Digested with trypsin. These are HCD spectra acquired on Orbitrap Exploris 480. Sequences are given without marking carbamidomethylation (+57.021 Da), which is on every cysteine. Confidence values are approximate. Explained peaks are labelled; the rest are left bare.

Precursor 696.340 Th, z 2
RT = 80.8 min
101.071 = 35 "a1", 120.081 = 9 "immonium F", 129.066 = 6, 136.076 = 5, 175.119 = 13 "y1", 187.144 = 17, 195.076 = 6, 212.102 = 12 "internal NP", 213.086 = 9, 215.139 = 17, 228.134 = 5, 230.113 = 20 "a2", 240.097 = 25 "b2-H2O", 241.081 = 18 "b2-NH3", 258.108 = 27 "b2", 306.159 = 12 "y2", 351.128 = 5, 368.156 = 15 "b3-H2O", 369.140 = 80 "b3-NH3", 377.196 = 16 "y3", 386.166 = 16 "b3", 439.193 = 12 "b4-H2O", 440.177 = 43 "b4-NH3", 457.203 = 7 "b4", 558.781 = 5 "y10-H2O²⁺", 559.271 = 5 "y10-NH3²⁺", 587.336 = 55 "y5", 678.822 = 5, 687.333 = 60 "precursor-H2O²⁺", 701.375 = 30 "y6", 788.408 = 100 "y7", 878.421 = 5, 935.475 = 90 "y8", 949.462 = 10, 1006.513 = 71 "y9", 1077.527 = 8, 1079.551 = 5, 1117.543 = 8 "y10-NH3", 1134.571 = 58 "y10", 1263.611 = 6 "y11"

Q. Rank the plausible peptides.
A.
- QEQAFSNPLAMR | confident, 99%

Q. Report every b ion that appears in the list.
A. b2, b3 and b4.

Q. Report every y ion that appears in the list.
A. y1, y2, y3, y5, y6, y7, y8, y9, y10 and y11.